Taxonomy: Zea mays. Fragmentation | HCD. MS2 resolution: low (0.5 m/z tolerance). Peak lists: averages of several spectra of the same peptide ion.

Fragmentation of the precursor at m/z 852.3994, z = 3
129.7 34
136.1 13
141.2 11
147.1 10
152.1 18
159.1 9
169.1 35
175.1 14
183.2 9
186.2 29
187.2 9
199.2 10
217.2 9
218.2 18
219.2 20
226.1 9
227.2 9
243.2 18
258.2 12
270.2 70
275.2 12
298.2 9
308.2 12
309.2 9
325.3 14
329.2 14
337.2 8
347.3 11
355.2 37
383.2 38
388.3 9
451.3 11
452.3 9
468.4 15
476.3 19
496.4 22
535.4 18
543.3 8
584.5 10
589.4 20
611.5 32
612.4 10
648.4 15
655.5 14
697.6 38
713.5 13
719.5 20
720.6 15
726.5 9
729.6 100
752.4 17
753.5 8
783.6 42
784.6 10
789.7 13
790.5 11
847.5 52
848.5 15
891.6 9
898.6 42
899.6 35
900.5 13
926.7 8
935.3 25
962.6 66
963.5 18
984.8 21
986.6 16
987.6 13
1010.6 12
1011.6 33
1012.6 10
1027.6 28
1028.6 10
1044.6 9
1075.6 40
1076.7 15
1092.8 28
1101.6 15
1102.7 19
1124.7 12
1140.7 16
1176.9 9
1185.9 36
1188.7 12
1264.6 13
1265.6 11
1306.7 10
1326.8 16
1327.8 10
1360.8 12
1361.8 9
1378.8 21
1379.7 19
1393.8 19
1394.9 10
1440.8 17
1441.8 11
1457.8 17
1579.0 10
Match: GQGESEVSGFHNWIQFYLEEAK
P(correct): 99%
PTMs: none
Chemical formula: C116H163N29O37
Calculated monoisotopic mass: 2554.1765 Da
Intensity explained: 28%
Cleavages seen: 17 of 21
Ions assigned: immonium Y (136.1), y1+ (147.1), immonium W (159.1), b2-NH3+ (169.1), b2+ (186.2), y2+ (218.2), b3-NH3+ (226.1), b3+ (243.2), y3-H2O+ (329.2), y3+ (347.3), b4-NH3+ (355.2), y4+ (476.3), y5+ (589.4), y6+ (752.4), y6+ isotope (753.5), y12++ (789.7), y14++ (891.6), y15++ (935.3), y16++ (984.8), y8-NH3+ (1010.6), y8+ (1027.6), y8+ isotope (1028.6), y18++ (1092.8), y9+ (1140.7), y20++ (1185.9), y10+ (1326.8), y10+ isotope (1327.8), y11+ (1440.8), y11+ isotope (1441.8)